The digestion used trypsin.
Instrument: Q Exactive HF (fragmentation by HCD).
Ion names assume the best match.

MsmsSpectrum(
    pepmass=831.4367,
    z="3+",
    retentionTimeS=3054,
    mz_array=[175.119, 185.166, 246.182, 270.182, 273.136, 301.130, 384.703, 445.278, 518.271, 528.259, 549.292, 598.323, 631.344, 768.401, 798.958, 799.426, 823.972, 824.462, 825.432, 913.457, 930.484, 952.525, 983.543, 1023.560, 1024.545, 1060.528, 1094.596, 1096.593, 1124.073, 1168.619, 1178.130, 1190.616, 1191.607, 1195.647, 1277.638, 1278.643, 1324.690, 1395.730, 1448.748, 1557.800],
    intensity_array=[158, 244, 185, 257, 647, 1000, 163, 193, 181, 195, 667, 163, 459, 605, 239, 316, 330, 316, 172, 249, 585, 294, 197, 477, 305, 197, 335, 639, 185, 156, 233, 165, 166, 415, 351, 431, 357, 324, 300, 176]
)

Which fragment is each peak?
246.182,y2
273.136,a2
301.130,b2
384.703,y7++
445.278,y4
528.259,b5
549.292,b10++
598.323,y11++
631.344,y6
768.401,y7
825.432,p-H2O+++
913.457,b9
952.525,y8
1023.560,y9
1094.596,y10
1096.593,y21++
1124.073,b21++
1168.619,b11
1178.130,y22++
1195.647,y11
1324.690,y12
1395.730,y13

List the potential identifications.
- HYGGLTGLNK[Propionyl]AETAAK[Propionyl]HGEAQVK - very likely

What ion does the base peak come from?
The signal at m/z 301.130 is annotated b2: the first 2 residues (HY), charge 1+.

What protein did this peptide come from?
Probable phosphoglycerate mutase 4 (PGAM4, Q8N0Y7), residues 91 to 113; it is shared, with other genes numbering 1.